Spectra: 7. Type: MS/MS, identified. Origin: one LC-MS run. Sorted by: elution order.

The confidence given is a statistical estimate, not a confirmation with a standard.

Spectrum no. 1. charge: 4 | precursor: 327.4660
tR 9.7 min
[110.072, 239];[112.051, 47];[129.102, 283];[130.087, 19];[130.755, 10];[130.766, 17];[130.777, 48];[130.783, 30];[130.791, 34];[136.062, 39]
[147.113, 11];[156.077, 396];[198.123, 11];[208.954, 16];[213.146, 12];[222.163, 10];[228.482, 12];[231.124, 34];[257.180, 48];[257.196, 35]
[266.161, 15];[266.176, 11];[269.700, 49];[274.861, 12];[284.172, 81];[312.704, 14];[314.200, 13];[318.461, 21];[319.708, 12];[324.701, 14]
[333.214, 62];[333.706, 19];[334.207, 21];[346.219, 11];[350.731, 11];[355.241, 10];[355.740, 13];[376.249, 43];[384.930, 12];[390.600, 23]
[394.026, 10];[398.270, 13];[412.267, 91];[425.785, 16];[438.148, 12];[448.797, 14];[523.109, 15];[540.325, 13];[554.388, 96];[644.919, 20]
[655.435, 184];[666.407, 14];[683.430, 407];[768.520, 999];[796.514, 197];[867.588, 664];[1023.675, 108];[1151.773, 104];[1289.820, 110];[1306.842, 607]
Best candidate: RRIKEIVKKH
Certainty: near certain
Alternative assignments: -
Modified residues: none
Elemental formula: C58H107N21O13
Explained intensity: 66%
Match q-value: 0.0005
Observed mass: 1305.835 Da
Residues whose order the peaks leave open: R1-K4
Explained peaks: a6 (768.520); parent (1306.842); b5 (683.430); y1 (156.077); H immonium (110.072); b6 (796.514); a5 (655.435); b8 (1023.675); b9 (1151.773); b4 (554.388); y3 (412.267); y2 (284.172); b5-H2O++ (333.214); b5-NH3++ (333.706); y2-H2O (266.161); b5-NH3 (666.407); b5+++ (228.482); y3-NH3++ (198.123); b6+++ (266.176)

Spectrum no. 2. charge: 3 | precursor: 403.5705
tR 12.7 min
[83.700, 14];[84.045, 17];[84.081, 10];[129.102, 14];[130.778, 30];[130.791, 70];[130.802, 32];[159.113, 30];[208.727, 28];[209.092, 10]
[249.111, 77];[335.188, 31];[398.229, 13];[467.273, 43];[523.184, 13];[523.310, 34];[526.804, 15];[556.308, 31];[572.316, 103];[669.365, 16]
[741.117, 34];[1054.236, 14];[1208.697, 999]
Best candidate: RRVQPPAQTR
Certainty: very likely
Alternative assignments: -
Modified residues: none
Elemental formula: C50H89N21O14
Explained intensity: 75%
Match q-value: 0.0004
From protein: Latent-transforming growth factor beta-binding protein 2 (LTBP2, Q14767)
Observed mass: 1207.690 Da
Residues whose order the peaks leave open: R2-Q4, P6-Q8, T9-R10
Explained peaks: parent (1208.697); y5 (572.316); b8++ (467.273); b4-NH3 (523.310); y6++ (335.188); Q-NH3 immonium (84.045); y6 (669.365); y9++ (526.804)

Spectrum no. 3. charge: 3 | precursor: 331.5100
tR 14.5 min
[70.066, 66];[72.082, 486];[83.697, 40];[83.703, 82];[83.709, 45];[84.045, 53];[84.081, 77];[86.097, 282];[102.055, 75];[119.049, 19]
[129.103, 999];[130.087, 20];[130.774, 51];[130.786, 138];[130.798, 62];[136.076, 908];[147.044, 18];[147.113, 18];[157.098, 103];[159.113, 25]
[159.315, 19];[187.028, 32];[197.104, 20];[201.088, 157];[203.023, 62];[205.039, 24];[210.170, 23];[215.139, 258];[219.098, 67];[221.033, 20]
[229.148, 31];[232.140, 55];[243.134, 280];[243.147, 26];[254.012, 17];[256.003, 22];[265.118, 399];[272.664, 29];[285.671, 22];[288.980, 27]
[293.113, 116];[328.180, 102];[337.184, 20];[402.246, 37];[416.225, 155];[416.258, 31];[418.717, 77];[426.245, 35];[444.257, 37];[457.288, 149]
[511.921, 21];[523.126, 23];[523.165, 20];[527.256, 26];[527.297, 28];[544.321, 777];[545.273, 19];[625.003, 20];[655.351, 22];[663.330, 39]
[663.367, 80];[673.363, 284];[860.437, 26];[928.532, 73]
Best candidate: GVYESGPRK
Certainty: near certain
Alternative assignments: -
Modified residues: none
Elemental formula: C43H69N13O14
Explained intensity: 66%
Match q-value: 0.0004
From protein: Phosphoinositide 3-kinase adapter protein 1 (PIK3AP1, Q6ZUJ8)
Observed mass: 991.508 Da
Residues whose order the peaks leave open: G1-V2, G6-R8
Explained peaks: a2 (129.103); Y immonium (136.076); y5 (544.321); V immonium (72.082); int. YE-CO (265.118); y6 (673.363); y4 (457.288); int. YE (293.113); b2 (157.098); y6-H2O++ (328.180); y7++ (418.717); K-NH3 immonium (84.081); E immonium (102.055); P immonium (70.066); E-H2O immonium (84.045); y4++ (229.148); y5++ (272.664); y5-NH3 (527.297); y6-H2O (655.351); y1-NH3 (130.087); y6++ (337.184); y1 (147.113)

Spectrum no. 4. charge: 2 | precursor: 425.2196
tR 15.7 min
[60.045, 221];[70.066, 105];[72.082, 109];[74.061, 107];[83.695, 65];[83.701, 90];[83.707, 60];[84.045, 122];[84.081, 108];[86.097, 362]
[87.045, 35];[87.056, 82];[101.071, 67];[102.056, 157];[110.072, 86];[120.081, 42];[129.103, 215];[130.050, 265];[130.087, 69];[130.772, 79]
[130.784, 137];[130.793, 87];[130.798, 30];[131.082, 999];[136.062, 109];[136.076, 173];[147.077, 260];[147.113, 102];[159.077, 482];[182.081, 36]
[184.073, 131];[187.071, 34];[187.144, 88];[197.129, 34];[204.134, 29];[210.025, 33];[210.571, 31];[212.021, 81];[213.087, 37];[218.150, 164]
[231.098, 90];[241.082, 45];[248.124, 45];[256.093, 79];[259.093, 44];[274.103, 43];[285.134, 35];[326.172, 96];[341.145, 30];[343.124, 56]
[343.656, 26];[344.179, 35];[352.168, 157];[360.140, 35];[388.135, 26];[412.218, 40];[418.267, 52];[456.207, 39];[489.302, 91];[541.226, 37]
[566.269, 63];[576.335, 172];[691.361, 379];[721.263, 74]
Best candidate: SADSASLAK
Certainty: near certain
Alternative assignments: -
Modified residues: none
Elemental formula: C34H60N10O15
Explained intensity: 50%
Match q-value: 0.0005
From protein: Lysine-specific demethylase 3B (KDM3B, Q7LBC6)
Observed mass: 848.425 Da
Residues whose order the peaks leave open: S1-A2, S6-L7
Explained peaks: a2 (131.082); b2 (159.077); y7 (691.361); L/I immonium (86.097); a1 (60.045); y1-H2O (129.103); y6 (576.335); y2 (218.150); K-NH3 immonium (84.081); y1 (147.113); y5 (489.302); b3-H2O (256.093); y1-NH3 (130.087); b4-H2O (343.124); y4 (418.267); b3 (274.103); int. AD (187.071)

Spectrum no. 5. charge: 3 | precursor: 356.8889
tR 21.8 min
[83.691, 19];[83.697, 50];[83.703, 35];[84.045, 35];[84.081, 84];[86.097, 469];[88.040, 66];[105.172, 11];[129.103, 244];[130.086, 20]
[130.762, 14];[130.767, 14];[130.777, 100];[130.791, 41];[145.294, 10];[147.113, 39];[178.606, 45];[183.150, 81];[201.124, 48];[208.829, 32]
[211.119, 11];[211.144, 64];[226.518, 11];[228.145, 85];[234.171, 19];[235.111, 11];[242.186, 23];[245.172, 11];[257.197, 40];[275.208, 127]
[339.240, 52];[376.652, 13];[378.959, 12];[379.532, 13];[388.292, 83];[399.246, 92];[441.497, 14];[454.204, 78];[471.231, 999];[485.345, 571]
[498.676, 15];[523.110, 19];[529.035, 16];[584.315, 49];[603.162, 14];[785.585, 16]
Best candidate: RAQDLPLKK
Certainty: near certain
Alternative assignments: -
Modified residues: none
Elemental formula: C47H85N15O13
Explained intensity: 83%
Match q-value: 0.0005
From protein: Extended synaptotagmin-1 (ESYT1, Q9BSJ8)
Observed mass: 1067.645 Da
Residues whose order the peaks leave open: R1-A2
Explained peaks: b4 (471.231); y4 (485.345); L/I immonium (86.097); y1-H2O (129.103); y2 (275.208); b2 (228.145); K-NH3 immonium (84.081); y3 (388.292); int. LP-CO (183.150); b4-NH3 (454.204); D immonium (88.040); int. LP (211.144); int. PLK (339.240); b5 (584.315); b3++ (178.606); y2-H2O (257.197); y1 (147.113); Q-NH3 immonium (84.045); int. LK (242.186); y1-NH3 (130.086); b2-NH3 (211.119)

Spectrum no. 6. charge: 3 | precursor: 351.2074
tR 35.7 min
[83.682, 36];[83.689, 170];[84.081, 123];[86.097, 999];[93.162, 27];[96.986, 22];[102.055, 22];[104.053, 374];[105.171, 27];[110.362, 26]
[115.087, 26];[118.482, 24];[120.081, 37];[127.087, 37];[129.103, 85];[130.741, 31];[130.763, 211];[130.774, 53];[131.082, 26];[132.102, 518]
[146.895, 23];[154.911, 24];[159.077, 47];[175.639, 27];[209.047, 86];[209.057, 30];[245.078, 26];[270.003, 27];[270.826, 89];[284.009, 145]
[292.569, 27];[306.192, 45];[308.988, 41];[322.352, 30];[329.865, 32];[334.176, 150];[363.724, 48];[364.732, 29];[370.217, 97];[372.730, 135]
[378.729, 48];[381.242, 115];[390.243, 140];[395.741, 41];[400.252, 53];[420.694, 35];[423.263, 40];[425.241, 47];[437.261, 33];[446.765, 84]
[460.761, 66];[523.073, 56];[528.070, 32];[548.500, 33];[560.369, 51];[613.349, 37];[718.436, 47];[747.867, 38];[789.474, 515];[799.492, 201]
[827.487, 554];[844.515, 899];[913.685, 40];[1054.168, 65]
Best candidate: KRFKSAAML
Certainty: near certain
Alternative assignments: -
Modified residues: none
Elemental formula: C47H82N14O11S
Explained intensity: 39%
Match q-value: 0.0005
From protein: Sterol O-acyltransferase 1 (SOAT1, P35610)
Observed mass: 1050.600 Da
Residues whose order the peaks leave open: K1-K4, S5-A6
Explained peaks: L/I immonium (86.097); y1 (132.102); b7 (789.474); M immonium (104.053); y3 (334.176); K-NH3 immonium (84.081); b8++ (460.761); b4 (560.369); b6 (718.436); F immonium (120.081)

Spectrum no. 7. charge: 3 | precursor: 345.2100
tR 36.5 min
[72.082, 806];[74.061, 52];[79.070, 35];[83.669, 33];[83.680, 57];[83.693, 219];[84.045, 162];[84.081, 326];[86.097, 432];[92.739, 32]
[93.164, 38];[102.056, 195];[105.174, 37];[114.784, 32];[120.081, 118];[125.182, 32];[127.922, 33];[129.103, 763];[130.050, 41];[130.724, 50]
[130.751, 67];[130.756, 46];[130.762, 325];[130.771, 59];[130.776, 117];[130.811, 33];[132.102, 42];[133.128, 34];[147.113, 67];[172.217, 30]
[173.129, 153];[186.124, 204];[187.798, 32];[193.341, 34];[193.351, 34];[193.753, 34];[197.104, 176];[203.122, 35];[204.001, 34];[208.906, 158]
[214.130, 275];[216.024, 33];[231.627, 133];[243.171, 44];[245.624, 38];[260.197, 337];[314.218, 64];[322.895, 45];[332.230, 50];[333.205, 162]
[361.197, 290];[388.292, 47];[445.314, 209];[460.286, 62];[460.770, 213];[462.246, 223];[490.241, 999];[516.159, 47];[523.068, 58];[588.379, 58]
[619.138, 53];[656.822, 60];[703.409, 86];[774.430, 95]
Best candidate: GRFEVGKKI
Certainty: near certain
Alternative assignments: -
Modified residues: none
Elemental formula: C47H80N14O12
Explained intensity: 59%
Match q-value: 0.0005
From protein: Ubiquitin-conjugating enzyme E2 J1 (UBE2J1, Q9Y385)
Observed mass: 1032.608 Da
Residues whose order the peaks leave open: G1-R2
Explained peaks: b4 (490.241); V immonium (72.082); L/I immonium (86.097); y2 (260.197); K-NH3 immonium (84.081); b3 (361.197); b2 (214.130); a4 (462.246); y4 (445.314); int. GK (186.124); E immonium (102.056); b2-NH3 (197.104); a3 (333.205); E-H2O immonium (84.045); F immonium (120.081); b7 (774.430); int. GKK (314.218); y3 (388.292); y2-NH3 (243.171); y1 (132.102); b4++ (245.624)

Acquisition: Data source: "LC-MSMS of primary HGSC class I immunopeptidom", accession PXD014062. The sample analysed here came from Homo sapiens. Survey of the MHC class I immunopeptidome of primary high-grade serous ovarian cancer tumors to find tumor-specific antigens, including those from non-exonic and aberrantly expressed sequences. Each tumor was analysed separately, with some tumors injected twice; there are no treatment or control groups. Recorded for this sample: material: ovarian tumor tissue; clinical group: high-grade serous ovarian carcinoma; extract: MHC class I immunoprecipitated peptides (W6/32). No digest: the peptides were measured without adding a protease. Spectrometer: Q Exactive HF.